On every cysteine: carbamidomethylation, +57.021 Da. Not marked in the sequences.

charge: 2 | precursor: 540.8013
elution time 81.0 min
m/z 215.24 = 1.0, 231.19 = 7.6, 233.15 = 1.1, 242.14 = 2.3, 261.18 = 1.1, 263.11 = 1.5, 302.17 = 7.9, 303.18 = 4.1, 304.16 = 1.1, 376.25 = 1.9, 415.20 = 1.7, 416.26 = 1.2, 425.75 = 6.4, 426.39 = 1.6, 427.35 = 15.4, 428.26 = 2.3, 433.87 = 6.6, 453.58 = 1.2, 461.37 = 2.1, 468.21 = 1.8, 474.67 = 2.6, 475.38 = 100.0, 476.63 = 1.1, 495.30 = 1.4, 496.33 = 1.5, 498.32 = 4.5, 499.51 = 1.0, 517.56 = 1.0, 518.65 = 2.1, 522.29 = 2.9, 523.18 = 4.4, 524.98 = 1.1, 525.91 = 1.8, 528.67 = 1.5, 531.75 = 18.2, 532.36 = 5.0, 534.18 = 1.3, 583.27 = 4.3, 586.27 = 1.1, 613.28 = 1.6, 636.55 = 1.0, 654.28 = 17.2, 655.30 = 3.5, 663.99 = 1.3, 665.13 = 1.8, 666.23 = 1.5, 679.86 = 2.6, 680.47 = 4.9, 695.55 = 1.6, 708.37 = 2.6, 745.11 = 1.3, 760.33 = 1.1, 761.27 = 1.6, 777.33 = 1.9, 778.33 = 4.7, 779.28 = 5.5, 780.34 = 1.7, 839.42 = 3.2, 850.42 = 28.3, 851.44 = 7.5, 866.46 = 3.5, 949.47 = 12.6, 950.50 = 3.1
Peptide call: IQPEDAPVVL - 0.99
Elemental formula: C49H81N11O16
Precursor error: +1.6 ppm
Intensity explained: 67%
Protein: Probable serine carboxypeptidase CPVL (CPVL, Q9H3G5)
Position in protein: 97-106
Protein's organism: Homo sapiens
Neutral mass: 1079.588 Da
Order not fixed by the main ion series: I1-Q2, P3-D5, P7-V8
Fragment ions:
231.19	y2
427.35	y4
498.32	y5
839.42	y8
242.14	b2
583.27	b5
654.28	b6
850.42	b8
949.47	b9
475.38	y9-H2O 2+ or b9 2+
531.75	precursor-H2O 2+
428.26	y4 iso1
499.51	y5 iso1
655.30	b6 iso1
851.44	b8 iso1

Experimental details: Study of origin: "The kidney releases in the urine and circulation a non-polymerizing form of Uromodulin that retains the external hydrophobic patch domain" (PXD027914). The sample derives from Homo sapiens. Recorded for this sample: method: Orbitrap Fusion Lumos, chymotrypsin digest, CID. Protein digestion was performed with chymotrypsin. Fragmented using CID. The fragment scans are low resolution (about ±0.5 m/z).